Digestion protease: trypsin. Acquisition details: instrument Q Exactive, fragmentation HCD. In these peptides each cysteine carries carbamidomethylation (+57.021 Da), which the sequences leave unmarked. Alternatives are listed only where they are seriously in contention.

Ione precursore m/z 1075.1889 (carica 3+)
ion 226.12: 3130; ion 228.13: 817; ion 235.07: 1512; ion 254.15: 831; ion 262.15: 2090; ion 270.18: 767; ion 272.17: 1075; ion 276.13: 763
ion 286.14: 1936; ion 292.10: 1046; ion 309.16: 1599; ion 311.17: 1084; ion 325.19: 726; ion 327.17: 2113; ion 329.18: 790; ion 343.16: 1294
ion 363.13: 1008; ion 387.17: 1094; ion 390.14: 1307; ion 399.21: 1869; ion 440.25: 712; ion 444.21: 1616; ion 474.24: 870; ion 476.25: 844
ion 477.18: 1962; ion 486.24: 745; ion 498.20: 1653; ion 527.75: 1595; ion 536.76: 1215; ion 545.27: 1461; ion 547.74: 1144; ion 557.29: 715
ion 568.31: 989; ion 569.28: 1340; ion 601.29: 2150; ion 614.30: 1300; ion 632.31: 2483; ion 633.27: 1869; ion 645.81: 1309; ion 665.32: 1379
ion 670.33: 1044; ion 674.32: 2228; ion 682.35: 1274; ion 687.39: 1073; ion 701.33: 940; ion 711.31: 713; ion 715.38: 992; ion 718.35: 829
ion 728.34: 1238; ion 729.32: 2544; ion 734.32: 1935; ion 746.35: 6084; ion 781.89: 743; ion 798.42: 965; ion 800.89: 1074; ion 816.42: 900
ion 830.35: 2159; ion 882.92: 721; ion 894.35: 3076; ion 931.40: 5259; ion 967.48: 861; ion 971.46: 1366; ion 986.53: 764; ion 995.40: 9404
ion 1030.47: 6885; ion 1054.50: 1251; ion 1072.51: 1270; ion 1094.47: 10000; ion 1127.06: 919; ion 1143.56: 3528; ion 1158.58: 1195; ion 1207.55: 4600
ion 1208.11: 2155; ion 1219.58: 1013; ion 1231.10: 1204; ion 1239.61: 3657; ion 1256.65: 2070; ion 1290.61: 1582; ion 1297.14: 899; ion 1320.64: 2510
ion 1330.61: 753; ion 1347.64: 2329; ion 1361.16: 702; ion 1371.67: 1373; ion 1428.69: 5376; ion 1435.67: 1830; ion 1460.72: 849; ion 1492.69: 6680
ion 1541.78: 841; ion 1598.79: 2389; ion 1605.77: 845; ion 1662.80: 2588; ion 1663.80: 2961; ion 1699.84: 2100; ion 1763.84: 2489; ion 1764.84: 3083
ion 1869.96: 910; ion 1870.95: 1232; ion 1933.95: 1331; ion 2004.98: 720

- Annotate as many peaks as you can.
  y2 262.15; y3 399.21; y5 633.27; y6 734.32; y7 894.35; y8 995.40; y8 2+ 498.20; y9 1094.47; y9 2+ 547.74; y10 1207.55; y11 1320.64; y12 1435.67; y13 1492.69; y14 1605.77; y15 1662.80; y16 1763.84; y18 1933.95; y18 2+ 967.48; y19 2004.98; y21 2+ 1127.06; y23 2+ 1239.61; b3 270.18; b7 632.31; b8 746.35; b10 971.46; b11 1072.51; b12 1219.58; b13 1290.61; b14 1347.64; b15 1460.72; y5-CH4SO 569.28; y6-CH4SO 670.33; y7-CH4SO 830.35; y8-CH4SO 931.40; y9-CH4SO 1030.47; y10-CH4SO 1143.56; y11-CH4SO 1256.65; y12-CH4SO 1371.67; y13-CH4SO 1428.69; y14-CH4SO 1541.78; y15-CH4SO 1598.79; y16-CH4SO 1699.84; y23-NH3 2+ 1231.10; b5-CH4SO 440.25; b5-H2O 486.24; b7-CH4SO 568.31; b7-H2O 614.30; b8-CH4SO 682.35; b8-H2O 728.34; b8-NH3 729.32; b11-H2O 1054.50; b14-NH3 1330.61; a8 718.35; int(PQ) 226.12; int(GIG) 228.13; int(SM[+15.9949]) 235.07; int(FAG) 276.13; int(IGD) 286.14; int(SM[+15.9949]G) 292.10; int(PQT-H2O) 309.16; int(PQT) 327.17; int(GLTG) 329.18; int(GIGD) 343.16; int(TCT) 363.13; int(M[+15.9949]GAN) 390.14; int(PQTF) 474.24; int(PQTFA) 545.27; y15 M+1 1663.80; y16 M+1 1764.84

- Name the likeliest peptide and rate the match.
  LGVSM[+15.9949]GANPQTFAGLTGIGDLIVTCTSM[+15.9949]HSR 99%

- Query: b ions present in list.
  b3, b7, b8, b10, b11, b12, b13, b14 and b15.

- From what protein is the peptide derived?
  Glycerol-3-phosphate dehydrogenase [NAD(P)+] (gpsA, A3DE75, Acetivibrio thermocellus), residues 224 to 254.